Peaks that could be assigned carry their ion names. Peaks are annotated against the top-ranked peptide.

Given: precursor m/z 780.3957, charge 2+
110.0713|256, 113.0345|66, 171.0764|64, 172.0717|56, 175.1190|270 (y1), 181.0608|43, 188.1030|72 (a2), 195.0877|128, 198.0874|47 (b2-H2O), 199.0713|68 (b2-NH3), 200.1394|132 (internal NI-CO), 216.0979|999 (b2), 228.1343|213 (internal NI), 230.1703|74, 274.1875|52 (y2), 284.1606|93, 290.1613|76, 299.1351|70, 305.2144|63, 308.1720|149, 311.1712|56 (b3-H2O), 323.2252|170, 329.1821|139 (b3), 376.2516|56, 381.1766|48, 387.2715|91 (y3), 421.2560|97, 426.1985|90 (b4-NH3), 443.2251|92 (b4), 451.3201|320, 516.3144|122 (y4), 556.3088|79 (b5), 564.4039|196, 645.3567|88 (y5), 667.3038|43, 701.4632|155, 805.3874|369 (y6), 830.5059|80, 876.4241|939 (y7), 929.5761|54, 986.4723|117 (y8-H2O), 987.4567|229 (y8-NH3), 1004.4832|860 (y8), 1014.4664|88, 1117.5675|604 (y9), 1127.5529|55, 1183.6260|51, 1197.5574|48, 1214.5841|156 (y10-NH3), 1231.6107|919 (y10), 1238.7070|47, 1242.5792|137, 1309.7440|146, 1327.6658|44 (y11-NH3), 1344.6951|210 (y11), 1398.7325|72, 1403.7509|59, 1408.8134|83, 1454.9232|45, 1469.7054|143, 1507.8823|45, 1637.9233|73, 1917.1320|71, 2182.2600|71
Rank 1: TNINLQAC(+57.02)EELVR
ID confidence: secure, 99%
Alternatives: none
Cleavages seen: 11 of 12 | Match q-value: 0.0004

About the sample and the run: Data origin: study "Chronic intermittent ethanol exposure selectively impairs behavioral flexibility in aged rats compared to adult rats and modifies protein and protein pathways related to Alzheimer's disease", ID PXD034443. The material is from Rattus norvegicus. Experimental condition: material: hippocampus; time: young adult (8 weeks old at start); tmt mix: ethanol gavage and water gavage rats; fraction: 5. The sample was digested using trypsin. Instrument = Q Exactive HF.